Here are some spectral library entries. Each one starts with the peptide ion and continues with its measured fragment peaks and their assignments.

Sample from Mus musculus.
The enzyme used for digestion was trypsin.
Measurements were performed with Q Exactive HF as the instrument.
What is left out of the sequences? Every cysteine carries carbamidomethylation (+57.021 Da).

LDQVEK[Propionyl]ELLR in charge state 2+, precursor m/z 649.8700
<pre>
101.071 (rel. 41) imm Q
103.039 (rel. 25)
110.071 (rel. 17)
111.044 (rel. 25)
120.081 (rel. 27)
127.087 (rel. 12)
129.102 (rel. 33)
130.065 (rel. 20)
133.086 (rel. 72)
136.076 (rel. 47)
140.107 (rel. 17)
155.070 (rel. 21)
159.092 (rel. 46)
173.129 (rel. 14)
175.119 (rel. 43) y1
183.113 (rel. 26)
200.139 (rel. 13)
201.124 (rel. 44) a2
212.840 (rel. 29)
229.118 (rel. 34) b2
244.093 (rel. 37) internal-DQ
268.164 (rel. 14)
288.204 (rel. 17) y2
320.161 (rel. 16)
329.155 (rel. 13)
343.169 (rel. 21)
357.175 (rel. 42) b3
368.157 (rel. 12)
387.197 (rel. 19)
393.209 (rel. 13)
401.288 (rel. 14) y3
526.807 (rel. 37) y8-H2O 2+
530.329 (rel. 35) y4
541.776 (rel. 30)
714.449 (rel. 52) y5
843.490 (rel. 100) y6
942.567 (rel. 51) y7
1053.603 (rel. 15) y8-NH3
1070.626 (rel. 18) y8
1185.635 (rel. 20) y9
</pre>
Estimated probability: 0.90